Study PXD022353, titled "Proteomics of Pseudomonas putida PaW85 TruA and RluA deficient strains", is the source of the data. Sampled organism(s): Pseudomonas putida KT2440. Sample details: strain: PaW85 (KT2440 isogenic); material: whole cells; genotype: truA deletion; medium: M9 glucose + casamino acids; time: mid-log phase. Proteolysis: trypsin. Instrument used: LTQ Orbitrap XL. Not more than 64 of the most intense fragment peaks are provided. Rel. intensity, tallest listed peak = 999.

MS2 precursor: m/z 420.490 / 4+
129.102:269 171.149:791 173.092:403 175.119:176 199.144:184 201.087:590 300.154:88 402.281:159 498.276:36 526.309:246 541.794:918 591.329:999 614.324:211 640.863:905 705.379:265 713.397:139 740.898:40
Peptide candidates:
  VVAEVVSQGRHDKVR (99%)
Modifications: none | Share of listed intensity explained: 87% | Cleavages seen: 8 of 14 | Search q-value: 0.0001 | Protein match: Large ribosomal subunit protein bL21 (rplU, Q88Q10) | Species: Pseudomonas putida | Neutral mass: 1677.931 Da | Residues whose order the peaks leave open: Q8-D12, K13-V14
Peaks accounted for: y1 at 175.12 | y3 at 402.28 | y8++ at 498.28 | y9++ at 541.79 | y10++ at 591.33 | y11++ at 640.86 | y12++ at 705.38 | y13++ at 740.90 | b2 at 199.14 | a2 at 171.15 | internal AE-CO at 173.09 | internal AE at 201.09 | internal VAE at 300.15